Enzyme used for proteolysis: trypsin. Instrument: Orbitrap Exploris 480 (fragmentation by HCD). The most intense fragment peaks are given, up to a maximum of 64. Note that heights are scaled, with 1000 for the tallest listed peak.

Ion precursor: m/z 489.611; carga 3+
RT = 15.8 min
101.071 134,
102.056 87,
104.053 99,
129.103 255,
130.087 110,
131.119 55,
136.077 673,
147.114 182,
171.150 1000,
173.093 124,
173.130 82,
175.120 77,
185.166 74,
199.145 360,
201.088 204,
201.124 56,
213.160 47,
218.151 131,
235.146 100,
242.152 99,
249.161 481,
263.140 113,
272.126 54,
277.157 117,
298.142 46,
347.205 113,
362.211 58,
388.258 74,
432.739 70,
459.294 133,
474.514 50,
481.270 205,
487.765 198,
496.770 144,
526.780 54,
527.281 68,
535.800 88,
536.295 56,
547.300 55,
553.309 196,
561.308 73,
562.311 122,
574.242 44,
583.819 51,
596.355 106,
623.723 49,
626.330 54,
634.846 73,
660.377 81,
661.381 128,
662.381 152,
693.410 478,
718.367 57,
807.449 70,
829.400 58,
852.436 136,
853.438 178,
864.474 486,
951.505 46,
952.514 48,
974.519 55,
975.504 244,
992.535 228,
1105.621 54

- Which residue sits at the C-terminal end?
  Lysine, symbol K.

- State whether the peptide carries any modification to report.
  Modifications to report: none.

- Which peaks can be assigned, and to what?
  101.071	Imm-Q
129.103	y1-18
130.087	y1-17
136.077	Imm-Y
147.114	y1
171.150	a2
199.145	b2
235.146	int. VY-28
242.152	int. LQ
249.161	int. YL-28
263.140	int. VY
277.157	int. YL
347.205	y7^2
362.211	b3
388.258	y4
432.739	y9^2
459.294	y5
496.770	y10^2
547.300	int. PHAAGI
553.309	y11^2
596.355	y6
626.330	y12-17^2
634.846	y12^2
660.377	b6
693.410	y7
807.449	y8
864.474	y9
975.504	y10-17
992.535	y10
1105.621	y11

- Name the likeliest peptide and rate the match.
  - VVYLQGNPHAAGIK (confidence 99%)

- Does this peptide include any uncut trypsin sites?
  No missed cleavages.

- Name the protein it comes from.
  Thiosulfate reductase (C3Y92_16355, A0A4P6HN92, Solidesulfovibrio carbinolicus), residues 28 to 41.